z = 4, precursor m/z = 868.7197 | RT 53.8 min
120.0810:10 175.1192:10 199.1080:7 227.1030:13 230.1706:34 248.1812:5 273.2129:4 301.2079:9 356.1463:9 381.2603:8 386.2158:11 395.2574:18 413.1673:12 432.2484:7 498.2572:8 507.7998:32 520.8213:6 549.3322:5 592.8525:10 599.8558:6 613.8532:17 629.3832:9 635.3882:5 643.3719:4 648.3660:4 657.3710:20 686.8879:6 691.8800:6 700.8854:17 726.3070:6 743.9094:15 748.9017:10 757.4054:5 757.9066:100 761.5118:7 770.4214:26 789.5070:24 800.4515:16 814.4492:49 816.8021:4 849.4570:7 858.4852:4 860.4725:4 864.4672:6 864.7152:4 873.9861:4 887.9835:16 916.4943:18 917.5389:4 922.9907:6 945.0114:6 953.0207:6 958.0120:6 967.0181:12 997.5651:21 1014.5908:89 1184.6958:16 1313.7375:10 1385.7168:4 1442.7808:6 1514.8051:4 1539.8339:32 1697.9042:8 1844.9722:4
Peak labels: 120.08 = imm(F), 175.12 = y1, 199.11 = TP internal, 227.10 = PE internal, 230.17 = tag ion, 273.21 = a1, 301.21 = b1, 356.15 = PEE internal, 386.22 = y3, 395.26 = b3(2+), 413.17 = PEEG internal, 432.25 = b2, 507.80 = y7(2+), 520.82 = b6(2+), 549.33 = b7(2+), 592.85 = y9(2+), 613.85 = b8(2+), 629.38 = PSSK(+229.16) internal, 648.37 = b9-H2O(2+), 657.37 = b9(2+), 691.88 = b10-H2O(2+), 700.89 = b10(2+), 748.90 = b11-H2O(2+), 757.91 = b11(2+), 761.51 = a3, 770.42 = y12(2+), 789.51 = b3, 814.45 = b12(2+), 849.46 = y14(2+), 864.47 = prec-NH3(4+), 864.72 = prec-NH3(4+)+i, 887.98 = b13(2+), 916.49 = b14(2+), 917.54 = y6, 922.99 = y15(2+), 958.01 = b15-H2O(2+), 967.02 = b15(2+), 997.57 = y7-NH3, 1014.59 = y7, 1184.70 = y9, 1313.74 = b9, 1442.78 = y11, 1514.81 = b11, 1539.83 = y12, 1697.90 = y14, 1844.97 = y15
Putative peptide: (+229.16)-AMK(+229.16)PPGGESSNLFGTPEEGIPSSK(+229.16)PNR
Assignment confidence: 0.99
Runners-up: n/a
PTMs: a TMT 6/10/11-plex tag on the N-terminus, a TMT 6/10/11-plex tag on K3 and a TMT 6/10/11-plex tag on K24
Molecular formula: C143[13C]12H250N37[15N]3O47S
Backbone bonds with an ion: 19 of 26
From protein: Jupiter microtubule associated homolog 2 isoform X2 (Jpt2, A0A8C2MYN5)
Location: 16-42
Precursor neutral mass: 3470.850 Da
Stretches of unproven order: P4-G6, G19-I20, S22-K24, P25-N26

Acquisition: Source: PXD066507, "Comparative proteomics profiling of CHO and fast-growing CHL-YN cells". Origin (species): Cricetulus griseus. Sample details: tmt channels: CHO-K1-IgG cells, CHL-YN-IgG cells, lung tissue (triplicates); fraction: 12. The peptides come from proteins digested with trypsin. The mass spectrometer used was Orbitrap Fusion Lumos, with HCD as the fragmentation method.